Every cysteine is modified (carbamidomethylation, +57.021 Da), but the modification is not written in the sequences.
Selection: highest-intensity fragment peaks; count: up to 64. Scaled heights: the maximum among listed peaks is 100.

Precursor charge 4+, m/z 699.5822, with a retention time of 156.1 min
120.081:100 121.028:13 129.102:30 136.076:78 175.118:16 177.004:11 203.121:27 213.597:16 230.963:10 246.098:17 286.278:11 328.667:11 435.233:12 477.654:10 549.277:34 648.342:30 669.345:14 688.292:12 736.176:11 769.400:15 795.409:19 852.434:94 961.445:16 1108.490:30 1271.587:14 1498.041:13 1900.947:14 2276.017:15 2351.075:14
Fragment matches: 175.118 (y_1); 435.233 (y_3); 549.277 (y_4); 648.342 (y_5); 795.409 (y_6); 852.434 (y_7); 669.345 (b_6); 961.445 (b_8); 1108.490 (b_9); 1271.587 (b_10); 120.081 (F immonium); 136.076 (Y immonium)
ID: FGDIHVYEFYASTEGNIGFVNYPR, 90%
Mods: none
Calculated monoisotopic mass: 2794.3027 Da
Precursor error: -1.1 ppm
Explained intensity: 65%
Bonds covered: 10 of 23
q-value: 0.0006
Taxon: Mus musculus
Neutral mass: 2794.300 Da

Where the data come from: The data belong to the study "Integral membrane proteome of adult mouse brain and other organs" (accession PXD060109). This one is from Mus musculus. Conditions of this sample: genotype: wild type; material: kidney; extract: integral membrane fraction (carbonate-extracted); time: adult. The protease used was trypsin.